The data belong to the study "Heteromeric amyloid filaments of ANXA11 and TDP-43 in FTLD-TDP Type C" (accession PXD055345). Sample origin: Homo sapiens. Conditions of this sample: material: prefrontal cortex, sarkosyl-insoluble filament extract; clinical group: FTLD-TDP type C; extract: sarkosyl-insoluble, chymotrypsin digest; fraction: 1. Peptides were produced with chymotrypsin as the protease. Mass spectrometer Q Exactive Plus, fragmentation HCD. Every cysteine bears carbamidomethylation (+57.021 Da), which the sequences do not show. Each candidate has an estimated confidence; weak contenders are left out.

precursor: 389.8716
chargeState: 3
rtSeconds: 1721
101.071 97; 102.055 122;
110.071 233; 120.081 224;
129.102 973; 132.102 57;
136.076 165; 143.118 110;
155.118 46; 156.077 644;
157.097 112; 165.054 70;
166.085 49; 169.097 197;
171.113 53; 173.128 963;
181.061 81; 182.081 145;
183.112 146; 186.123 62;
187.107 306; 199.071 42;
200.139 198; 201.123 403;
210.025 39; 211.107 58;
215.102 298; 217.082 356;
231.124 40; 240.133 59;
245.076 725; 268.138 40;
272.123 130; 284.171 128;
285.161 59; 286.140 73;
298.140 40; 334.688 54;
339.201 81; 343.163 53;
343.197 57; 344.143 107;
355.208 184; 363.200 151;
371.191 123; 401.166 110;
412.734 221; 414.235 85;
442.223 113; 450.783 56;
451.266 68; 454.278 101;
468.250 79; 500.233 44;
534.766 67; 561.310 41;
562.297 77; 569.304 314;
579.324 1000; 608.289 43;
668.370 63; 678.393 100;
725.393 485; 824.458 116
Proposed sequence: VDEVGVDVAKH, probability 99%
Mods: none; Intensity explained: 37%; Protein: Trifunctional enzyme subunit alpha, mitochondrial (HADHA, P40939); Residues: 588-598; Organism: Homo sapiens; Termini: one end was not made by the enzyme
Assignments:
102.055 E immonium
110.071 H immonium
156.077 y1
187.107 a2
215.102 b2
272.123 GVD internal
284.171 y2
286.140 EVG internal
334.688 y6^2+
344.143 b3
355.208 y3
363.200 y7^2+
371.191 VGVD internal
401.166 DEVG internal
412.734 y8^2+
414.235 DVAK internal
454.278 y4
468.250 y9-18^2+
500.233 b5
534.766 y10^2+
569.304 y5
668.370 y6
725.393 y7
824.458 y8